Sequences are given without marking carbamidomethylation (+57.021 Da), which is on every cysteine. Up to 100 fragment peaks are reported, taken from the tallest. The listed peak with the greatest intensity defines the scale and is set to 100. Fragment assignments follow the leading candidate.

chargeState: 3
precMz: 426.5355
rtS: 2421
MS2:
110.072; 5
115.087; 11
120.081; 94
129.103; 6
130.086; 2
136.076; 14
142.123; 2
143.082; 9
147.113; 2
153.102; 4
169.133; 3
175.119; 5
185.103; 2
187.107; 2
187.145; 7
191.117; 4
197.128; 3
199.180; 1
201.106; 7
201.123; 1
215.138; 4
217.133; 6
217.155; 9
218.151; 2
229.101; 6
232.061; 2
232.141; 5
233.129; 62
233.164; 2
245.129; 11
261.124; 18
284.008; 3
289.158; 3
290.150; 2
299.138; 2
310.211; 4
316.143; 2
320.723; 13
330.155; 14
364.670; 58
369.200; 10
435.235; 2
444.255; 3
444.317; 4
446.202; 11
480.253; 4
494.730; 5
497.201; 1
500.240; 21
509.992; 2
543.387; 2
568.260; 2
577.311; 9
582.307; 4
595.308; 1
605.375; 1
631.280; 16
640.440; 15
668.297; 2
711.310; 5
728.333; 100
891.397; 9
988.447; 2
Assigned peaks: [(175.119, "y1+"), (232.141, "y2+"), (369.200, "y3+"), (185.103, "y3++"), (500.240, "y4+"), (631.280, "y5+"), (316.143, "y5++"), (728.333, "y6+"), (364.670, "y6++"), (891.397, "y7+"), (446.202, "y7++"), (988.447, "y8+"), (494.730, "y8++"), (330.155, "y8+++"), (568.260, "y9++"), (143.082, "b2+"), (290.150, "b3+"), (711.310, "y6-NH3+"), (115.087, "a2+"), (201.106, "int(PM-CO)"), (217.133, "int(FP-CO)"), (229.101, "int(PM)"), (233.129, "int(PY-CO)"), (245.129, "int(FP)"), (261.124, "int(PY)"), (497.201, "int(PMMH)"), (110.072, "imm. H"), (120.081, "imm. F"), (136.076, "imm. Y")]
Proposed sequence: AAFPYPMMHGR (prob. 0.99)
Modified residues: none; Bond coverage: 9 of 10; Source protein: UPF0461 protein C5orf24 (C5orf24, Q7Z6I8); Organism: Homo sapiens; Measured neutral mass: 1276.585 Da

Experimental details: The sample under study is from Homo sapiens. Fragmentation method: HCD.